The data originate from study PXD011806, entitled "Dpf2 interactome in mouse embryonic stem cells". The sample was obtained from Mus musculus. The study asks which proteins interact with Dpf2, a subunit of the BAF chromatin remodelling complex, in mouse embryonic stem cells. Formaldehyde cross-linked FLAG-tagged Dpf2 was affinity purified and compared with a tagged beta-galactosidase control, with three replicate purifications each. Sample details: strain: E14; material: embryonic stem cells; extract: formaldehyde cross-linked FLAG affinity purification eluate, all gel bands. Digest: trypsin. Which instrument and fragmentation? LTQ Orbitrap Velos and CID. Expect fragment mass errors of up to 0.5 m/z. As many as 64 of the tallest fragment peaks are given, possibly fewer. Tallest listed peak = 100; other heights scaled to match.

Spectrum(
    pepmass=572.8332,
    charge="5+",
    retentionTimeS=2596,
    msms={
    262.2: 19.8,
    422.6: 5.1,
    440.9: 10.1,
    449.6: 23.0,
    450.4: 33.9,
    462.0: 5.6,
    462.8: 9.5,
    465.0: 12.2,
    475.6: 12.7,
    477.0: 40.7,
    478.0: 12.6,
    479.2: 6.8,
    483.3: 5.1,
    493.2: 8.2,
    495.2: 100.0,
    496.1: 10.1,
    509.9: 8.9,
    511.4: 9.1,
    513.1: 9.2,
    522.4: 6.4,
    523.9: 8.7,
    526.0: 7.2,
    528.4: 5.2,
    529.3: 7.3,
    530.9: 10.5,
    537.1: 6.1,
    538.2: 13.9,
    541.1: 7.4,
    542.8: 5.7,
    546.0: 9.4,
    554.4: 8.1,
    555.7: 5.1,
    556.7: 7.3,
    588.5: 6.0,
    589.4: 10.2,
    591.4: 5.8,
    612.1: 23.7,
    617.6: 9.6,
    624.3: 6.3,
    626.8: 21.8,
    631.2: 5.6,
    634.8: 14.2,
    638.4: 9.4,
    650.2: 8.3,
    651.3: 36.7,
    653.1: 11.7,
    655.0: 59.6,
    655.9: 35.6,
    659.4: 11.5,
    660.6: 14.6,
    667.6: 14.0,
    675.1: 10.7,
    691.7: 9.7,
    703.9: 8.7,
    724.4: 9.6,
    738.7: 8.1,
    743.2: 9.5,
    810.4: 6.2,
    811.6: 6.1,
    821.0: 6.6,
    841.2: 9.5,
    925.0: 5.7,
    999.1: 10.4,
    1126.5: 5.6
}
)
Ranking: not identified
Neutral mass: 2859.130 Da